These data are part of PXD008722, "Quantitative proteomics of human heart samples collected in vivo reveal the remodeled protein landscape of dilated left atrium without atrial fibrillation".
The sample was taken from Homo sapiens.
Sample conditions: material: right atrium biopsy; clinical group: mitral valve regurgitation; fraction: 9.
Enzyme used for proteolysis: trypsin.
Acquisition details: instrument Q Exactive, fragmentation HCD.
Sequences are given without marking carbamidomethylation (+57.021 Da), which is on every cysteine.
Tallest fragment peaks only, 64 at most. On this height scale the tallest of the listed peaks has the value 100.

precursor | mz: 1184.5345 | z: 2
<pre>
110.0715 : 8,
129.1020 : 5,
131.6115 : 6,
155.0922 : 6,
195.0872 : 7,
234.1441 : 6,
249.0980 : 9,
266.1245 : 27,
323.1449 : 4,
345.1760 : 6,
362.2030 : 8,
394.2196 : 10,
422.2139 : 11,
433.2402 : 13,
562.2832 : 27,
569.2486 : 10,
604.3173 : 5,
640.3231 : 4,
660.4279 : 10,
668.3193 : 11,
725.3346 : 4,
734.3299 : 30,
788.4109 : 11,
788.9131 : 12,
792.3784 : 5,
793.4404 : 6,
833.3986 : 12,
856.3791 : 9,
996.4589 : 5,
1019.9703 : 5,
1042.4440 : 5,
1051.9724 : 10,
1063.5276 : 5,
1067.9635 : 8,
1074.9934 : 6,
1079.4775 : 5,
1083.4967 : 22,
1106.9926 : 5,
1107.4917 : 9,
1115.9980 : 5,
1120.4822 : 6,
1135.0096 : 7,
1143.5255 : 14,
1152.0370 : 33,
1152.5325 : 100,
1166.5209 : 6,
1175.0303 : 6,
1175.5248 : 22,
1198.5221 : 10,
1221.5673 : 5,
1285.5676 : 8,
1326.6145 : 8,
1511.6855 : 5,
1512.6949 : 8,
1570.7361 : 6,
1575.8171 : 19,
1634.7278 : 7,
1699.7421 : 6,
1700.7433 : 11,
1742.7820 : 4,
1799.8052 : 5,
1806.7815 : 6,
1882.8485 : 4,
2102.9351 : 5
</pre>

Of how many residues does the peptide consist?
22 residues.

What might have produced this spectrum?
1) HQGVM[+15.9949]VGMGQ[+0.9840]KDSYVGDEAQSK (confident, 98%)

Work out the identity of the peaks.
ion	m/z
y2+ +SK	234.1441
y3+ +Q	362.2030
y4+ +A	433.2402
y5+ +E	562.2832
y7+ +GD	734.3299
y8+ +V	833.3986
y9+ +Y	996.4589
y10+ +S	1083.4967
y11+ +D	1198.5221
y12+ +K	1326.6145
y16+	1700.7433
y17+ +V	1799.8052
y20+ +GVM[+15.9949]	2102.9351
y20++	1051.9724
y21++ +Q	1115.9980
b2+ +HQ	266.1245
b3+ +G	323.1449
b4+ +V	422.2139
b5+ +M[+15.9949]	569.2486
b6+ +V	668.3193
b7+ +G	725.3346
b8+ +M	856.3791
b10+ +GQ[+0.9840]	1042.4440
b12+ +KD	1285.5676
b15+ +SYV	1634.7278
b17+ +GD	1806.7815
b20++ +EAQ	1067.9635
y1-H2O+	129.1020
y3-NH3+	345.1760
y18-CH4SO+	1882.8485
y20-CH4SO++	1019.9703
y21-H2O++	1106.9926
y21-NH3++	1107.4917
b2-NH3+	249.0980
b6-CH4SO+	604.3173
b8-CH4SO+	792.3784
b11-H2O+	1152.5325
b12-CH4SO+	1221.5673
b15-CH4SO+	1570.7361
b17-CH4SO+	1742.7820
a4+	394.2196
a6+	640.3231
prec-H2O++	1175.5248
immonium H	110.0715